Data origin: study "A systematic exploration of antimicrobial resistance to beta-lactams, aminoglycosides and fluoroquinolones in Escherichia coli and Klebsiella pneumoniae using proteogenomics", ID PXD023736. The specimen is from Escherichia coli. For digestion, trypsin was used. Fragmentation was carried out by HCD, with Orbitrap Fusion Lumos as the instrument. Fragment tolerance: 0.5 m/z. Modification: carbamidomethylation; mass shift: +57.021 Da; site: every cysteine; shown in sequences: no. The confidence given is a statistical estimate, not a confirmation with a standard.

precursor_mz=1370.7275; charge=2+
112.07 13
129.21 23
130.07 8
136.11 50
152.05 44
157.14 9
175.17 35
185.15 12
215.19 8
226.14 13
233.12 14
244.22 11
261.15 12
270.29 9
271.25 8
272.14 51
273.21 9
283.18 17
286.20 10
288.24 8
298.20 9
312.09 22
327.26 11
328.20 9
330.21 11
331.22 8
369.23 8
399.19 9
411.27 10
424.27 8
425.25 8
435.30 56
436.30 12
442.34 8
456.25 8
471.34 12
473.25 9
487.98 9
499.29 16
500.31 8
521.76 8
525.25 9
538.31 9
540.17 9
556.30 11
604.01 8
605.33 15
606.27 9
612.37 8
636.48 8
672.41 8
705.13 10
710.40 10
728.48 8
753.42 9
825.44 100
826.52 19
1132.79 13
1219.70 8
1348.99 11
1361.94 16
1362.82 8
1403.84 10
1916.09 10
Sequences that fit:
1. ALTGRGPGDVGAATLAAELAAAAGGADFIR, good
Modifications: none
Precursor error: +3.7 ppm
Bond coverage: 12 of 29
Protein: Dihydropteroate synthase (sul2, F2WK63)
Stretches of unproven order: A1-L2, G4-R5, P7-G8, V10-L15, A17-E18, L19-D27
Peak assignments: y1 (175.17) | y2 (288.24) | y3 (435.30) | y12 (1132.79) | y15 (1403.84) | y21 (1916.09) | b2 (185.15) | b3 (286.20) | b5 (499.29) | b6 (556.30) | b8 (710.40) | b9 (825.44) | b16^2 (705.13) | y2-H2O (270.29) | b6-H2O (538.31) | b7-NH3 (636.48) | a5 (471.34) | a2 or y1-H2O (157.14) | prec-H2O^2 (1361.94) | y3 13C (436.30) | b9 13C (826.52)